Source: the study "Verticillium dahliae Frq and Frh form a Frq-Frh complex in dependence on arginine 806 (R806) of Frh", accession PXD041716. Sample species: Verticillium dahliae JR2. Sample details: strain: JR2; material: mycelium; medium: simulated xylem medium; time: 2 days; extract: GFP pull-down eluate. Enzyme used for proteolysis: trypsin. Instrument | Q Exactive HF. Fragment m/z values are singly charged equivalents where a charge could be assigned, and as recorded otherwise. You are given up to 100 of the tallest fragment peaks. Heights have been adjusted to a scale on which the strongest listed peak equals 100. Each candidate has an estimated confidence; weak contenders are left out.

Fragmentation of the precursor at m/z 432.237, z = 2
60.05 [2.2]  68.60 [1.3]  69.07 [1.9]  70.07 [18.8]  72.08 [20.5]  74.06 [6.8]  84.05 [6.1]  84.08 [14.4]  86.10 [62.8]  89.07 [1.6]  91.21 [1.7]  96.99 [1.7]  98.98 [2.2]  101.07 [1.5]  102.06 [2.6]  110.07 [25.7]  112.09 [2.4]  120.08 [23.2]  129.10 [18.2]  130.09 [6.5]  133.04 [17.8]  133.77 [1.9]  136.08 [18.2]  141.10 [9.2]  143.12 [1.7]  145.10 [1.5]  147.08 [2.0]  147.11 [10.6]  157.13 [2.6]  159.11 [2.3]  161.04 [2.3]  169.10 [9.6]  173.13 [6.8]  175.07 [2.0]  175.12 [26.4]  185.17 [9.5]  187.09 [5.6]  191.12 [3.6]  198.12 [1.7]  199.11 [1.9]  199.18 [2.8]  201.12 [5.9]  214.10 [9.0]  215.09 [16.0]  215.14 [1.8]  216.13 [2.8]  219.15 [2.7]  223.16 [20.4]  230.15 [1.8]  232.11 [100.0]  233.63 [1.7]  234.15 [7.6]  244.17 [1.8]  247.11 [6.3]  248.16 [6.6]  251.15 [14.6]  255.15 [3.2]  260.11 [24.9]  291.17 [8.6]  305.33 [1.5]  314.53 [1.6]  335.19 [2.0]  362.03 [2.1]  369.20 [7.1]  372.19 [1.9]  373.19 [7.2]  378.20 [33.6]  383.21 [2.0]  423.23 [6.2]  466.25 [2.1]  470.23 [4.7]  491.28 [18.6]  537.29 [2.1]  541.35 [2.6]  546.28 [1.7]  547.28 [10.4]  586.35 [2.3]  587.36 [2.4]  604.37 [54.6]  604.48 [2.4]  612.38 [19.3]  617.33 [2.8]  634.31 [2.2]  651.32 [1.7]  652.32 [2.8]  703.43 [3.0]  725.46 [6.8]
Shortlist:
* C(cam)VLLSGSK, 99%
Mods: carbamidomethylation on C1
Calculated monoisotopic mass: 862.4582 Da
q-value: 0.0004
Neutral mass: 862.459 Da
Stretches of unproven order: none
Fragment assignments: 60.05 S immonium, 72.08 V immonium, 84.08 K-NH3 immonium, 86.10 L/I immonium, 129.10 y1-H2O, 130.09 y1-NH3, 133.04 a1, 147.11 y1, 173.13 int LS-CO, 201.12 int LS, 216.13 y2-H2O, 232.11 a2, 234.15 y2, 260.11 b2, 291.17 y3, 373.19 b3, 378.20 y4, 423.23 prec-H2O++, 491.28 y5, 586.35 y6-H2O, 604.37 y6, 703.43 y7